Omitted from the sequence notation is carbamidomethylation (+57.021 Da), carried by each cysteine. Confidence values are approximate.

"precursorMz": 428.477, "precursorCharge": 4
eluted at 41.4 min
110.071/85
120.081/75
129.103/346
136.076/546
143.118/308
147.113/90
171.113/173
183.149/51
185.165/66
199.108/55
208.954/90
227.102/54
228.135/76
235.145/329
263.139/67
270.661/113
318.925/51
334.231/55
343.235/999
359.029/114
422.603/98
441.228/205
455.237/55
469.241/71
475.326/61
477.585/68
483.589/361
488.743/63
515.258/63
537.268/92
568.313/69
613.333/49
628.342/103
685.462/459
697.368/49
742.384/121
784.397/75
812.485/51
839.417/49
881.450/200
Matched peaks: imm H = 110.071, y1-18 = 129.103, imm Y = 136.076, y1 = 147.113, a2 = 235.145, b2 = 263.139, y8^2 = 441.228, y4 = 455.237, internal-PENK = 469.241, y13^3 = 483.589, internal-PENKV = 568.313, y6 = 697.368, y7 = 784.397, y8 = 881.450
Call: VYPENKVPSLEHNGK
Match confidence: 90%
Formula: C76H119N21O24
Calculated mass: 1709.8737 Da
Matched intensity: 42%
Bond coverage: 6 of 14

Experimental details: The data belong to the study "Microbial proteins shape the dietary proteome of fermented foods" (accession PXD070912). Sample details: material: tempeh; extract: SDS lysate, S-Trap tryptic peptides. The protease here was trypsin. Mass spectrometer: Orbitrap Exploris 480. Fragmentation method: HCD.